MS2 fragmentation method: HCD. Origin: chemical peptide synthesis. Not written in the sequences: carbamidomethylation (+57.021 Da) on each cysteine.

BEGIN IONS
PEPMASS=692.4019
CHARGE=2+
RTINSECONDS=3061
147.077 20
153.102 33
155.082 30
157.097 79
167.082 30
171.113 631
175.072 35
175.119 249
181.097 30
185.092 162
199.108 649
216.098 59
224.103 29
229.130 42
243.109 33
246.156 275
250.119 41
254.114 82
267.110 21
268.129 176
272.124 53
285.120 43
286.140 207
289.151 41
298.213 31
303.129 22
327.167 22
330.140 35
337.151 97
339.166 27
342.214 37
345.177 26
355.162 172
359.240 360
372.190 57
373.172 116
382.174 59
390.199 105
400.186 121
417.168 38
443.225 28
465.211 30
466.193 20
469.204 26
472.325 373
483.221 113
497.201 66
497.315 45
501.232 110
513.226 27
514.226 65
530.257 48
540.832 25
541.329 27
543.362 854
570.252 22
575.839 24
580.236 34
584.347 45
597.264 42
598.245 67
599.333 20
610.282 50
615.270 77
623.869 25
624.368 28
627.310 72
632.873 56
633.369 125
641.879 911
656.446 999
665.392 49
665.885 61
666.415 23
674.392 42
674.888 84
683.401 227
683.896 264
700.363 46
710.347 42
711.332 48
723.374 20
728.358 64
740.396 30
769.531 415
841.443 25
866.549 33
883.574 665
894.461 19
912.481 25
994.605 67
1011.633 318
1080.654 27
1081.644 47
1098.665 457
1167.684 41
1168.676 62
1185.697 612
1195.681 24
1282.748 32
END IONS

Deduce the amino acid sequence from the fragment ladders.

Precursor m/z 692.4019, charge 2+, neutral mass 1382.789 Da.

The y ions, taken from the C-terminus, build up from water plus a proton (19.018):
y1 175.119: +156.101 = R
y2 246.156: +71.037 = A
y3 359.240: +113.084 = L/I
y4 472.325: +113.085 = L/I
y5 543.362: +71.037 = A
y6 656.446: +113.084 = L/I
y7 769.531: +113.085 = L/I
y8 883.574: +114.043 = N
y9 1011.633: +128.059 = Q
y10 1098.665: +87.032 = S
y11 1185.697: +87.032 = S
y12 1282.748: +97.051 = P
From the final y ion to the whole peptide (MH+): 101.05 = T

Series: b; read from: N-terminus; start: a proton (1.007):
b2 199.108: +198.101 = a gap that could be P + T
b3 286.140: +87.032 = S
b4 373.172: +87.032 = S
b5 501.232: +128.060 = Q
b6 615.270: +114.038 = N
b7 728.358: +113.088 = L/I
b8 841.443: +113.085 = L/I
b9 912.481: +71.038 = A

Matched peptide: TPSSQNLLALLAR. Calculated mass: 1382.788 Da. Telling L from I takes more than these masses.

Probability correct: 0.99
Labelled peaks:
m/z 147.077: int(SS-CO)
m/z 157.097: int(PS-CO)
m/z 167.082: int(PS-H2O)
m/z 171.113: a2+
m/z 175.072: int(SS)
m/z 175.119: y1+
m/z 181.097: b2-H2O+
m/z 185.092: int(PS)
m/z 199.108: b2+
m/z 216.098: int(SQ)
m/z 229.130: y2-NH3+
m/z 243.109: int(QN)
m/z 246.156: y2+
m/z 254.114: int(PSS-H2O)
m/z 268.129: b3-H2O+
m/z 272.124: int(PSS)
m/z 285.120: int(SSQ-H2O)
m/z 286.140: b3+
m/z 298.213: int(LLA)
m/z 303.129: int(SSQ)
m/z 330.140: int(SQN)
m/z 342.214: y3-NH3+
m/z 345.177: a4+
m/z 355.162: b4-H2O+
m/z 359.240: y3+
m/z 373.172: b4+
m/z 400.186: int(PSSQ)
m/z 443.225: int(SQNL)
m/z 472.325: y4+
m/z 483.221: b5-H2O+
m/z 501.232: b5+
m/z 514.226: int(PSSQN)
m/z 540.832: y10-H2O++
m/z 541.329: y10-H2O++ M+1
m/z 543.362: y5+
m/z 584.347: y11-H2O++
m/z 597.264: b6-H2O+
m/z 598.245: b6-NH3+
m/z 615.270: b6+
m/z 627.310: int(PSSQNL)
m/z 632.873: y12-H2O++
m/z 633.369: y12-NH3++
m/z 641.879: y12++
m/z 656.446: y6+
m/z 683.401: parent-H2O++
m/z 683.896: parent-H2O++ M+1
m/z 700.363: a7+
m/z 710.347: b7-H2O+
m/z 711.332: b7-NH3+
m/z 728.358: b7+
m/z 769.531: y7+
m/z 841.443: b8+
m/z 866.549: y8-NH3+
m/z 883.574: y8+
m/z 912.481: b9+
m/z 994.605: y9-NH3+
m/z 1011.633: y9+
m/z 1080.654: y10-H2O+
m/z 1081.644: y10-NH3+
m/z 1098.665: y10+
m/z 1167.684: y11-H2O+
m/z 1168.676: y11-NH3+
m/z 1185.697: y11+
m/z 1282.748: y12+